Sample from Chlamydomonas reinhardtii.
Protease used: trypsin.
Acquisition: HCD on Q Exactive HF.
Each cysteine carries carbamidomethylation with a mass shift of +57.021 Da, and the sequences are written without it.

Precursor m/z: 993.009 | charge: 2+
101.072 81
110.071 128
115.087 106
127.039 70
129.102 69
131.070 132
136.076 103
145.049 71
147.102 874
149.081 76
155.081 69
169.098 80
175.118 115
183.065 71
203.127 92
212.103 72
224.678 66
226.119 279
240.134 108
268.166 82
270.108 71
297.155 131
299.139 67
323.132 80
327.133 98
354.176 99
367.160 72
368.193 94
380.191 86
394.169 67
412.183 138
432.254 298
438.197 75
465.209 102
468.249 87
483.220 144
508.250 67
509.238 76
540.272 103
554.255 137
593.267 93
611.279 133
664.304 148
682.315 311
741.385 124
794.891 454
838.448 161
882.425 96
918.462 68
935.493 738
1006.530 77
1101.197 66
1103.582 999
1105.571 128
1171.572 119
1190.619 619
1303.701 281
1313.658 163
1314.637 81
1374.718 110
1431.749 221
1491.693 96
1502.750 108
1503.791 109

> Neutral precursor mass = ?
Computed: 1984.003 Da. Method: (m/z − 1.00728) × 2.

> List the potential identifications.
DGPAAAAGALSPAPPPPDLSGR
Assignment confidence: 0.99
Not ruled out: n/a

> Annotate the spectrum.
1103.582: y11
935.493: y9
1190.619: y12
682.315: b9
432.254: y4
1303.701: y13
226.119: internal GPA
1431.749: y15
838.448: y8
664.304: b9-H2O
483.220: b6
412.183: b5
554.255: b7
611.279: b8
297.155: internal GPAA
741.385: y7
175.118: y1
1374.718: y14
240.134: internal PAA
465.209: b6-H2O
882.425: b11
593.267: b8-H2O
169.098: internal PA
323.132: b4-H2O
1006.530: y10
270.108: b3
155.081: internal GP
918.462: y9-NH3
394.169: b5-H2O

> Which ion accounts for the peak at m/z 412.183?
mz=412.183; ion=b5; description=the first 5 residues (DGPAA), charge 1+

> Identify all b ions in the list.
b3, b5, b6, b7, b8, b9 and b11.